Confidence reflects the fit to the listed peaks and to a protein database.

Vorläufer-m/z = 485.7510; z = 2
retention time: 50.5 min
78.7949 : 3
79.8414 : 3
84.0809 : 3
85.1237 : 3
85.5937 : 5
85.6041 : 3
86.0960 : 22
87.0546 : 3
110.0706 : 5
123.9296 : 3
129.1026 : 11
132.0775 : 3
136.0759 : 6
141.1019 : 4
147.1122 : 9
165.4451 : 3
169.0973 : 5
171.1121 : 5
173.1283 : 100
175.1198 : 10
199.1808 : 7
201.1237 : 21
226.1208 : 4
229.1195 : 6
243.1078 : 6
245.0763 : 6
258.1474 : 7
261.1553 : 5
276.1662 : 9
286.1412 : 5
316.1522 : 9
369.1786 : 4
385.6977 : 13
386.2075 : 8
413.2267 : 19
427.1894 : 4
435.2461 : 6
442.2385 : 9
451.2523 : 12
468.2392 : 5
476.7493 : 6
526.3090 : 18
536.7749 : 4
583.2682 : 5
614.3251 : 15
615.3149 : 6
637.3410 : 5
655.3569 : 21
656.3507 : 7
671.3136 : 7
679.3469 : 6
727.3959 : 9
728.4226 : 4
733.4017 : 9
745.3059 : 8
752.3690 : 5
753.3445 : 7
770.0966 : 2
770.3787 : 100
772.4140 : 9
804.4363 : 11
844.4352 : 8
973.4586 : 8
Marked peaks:
y1	175.1198
y2	276.1662
y3	413.2267
y4	526.3090
y5	655.3569
y6	770.3787
y6++	385.6977
y7++	442.2385
b2	201.1237
b3	316.1522
y5-H2O	637.3410
y6-H2O	752.3690
y6-NH3	753.3445
b4-H2O	427.1894
a2	173.1283
parent-H2O++	476.7493
internal-ID	229.1195
internal-DE	245.0763
L/I immonium	86.0960
H immonium	110.0706
First choice: SIDELHTR
Certainty: very high
Mods: none; Formula: C40H67N13O15; Monoisotopic mass: 969.4880 Da; Mass error: -0.5 ppm; Intensity explained: 60%; Order not fixed by the main ion series: none

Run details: Digestion protease: trypsin. Ion dissociation was performed by HCD.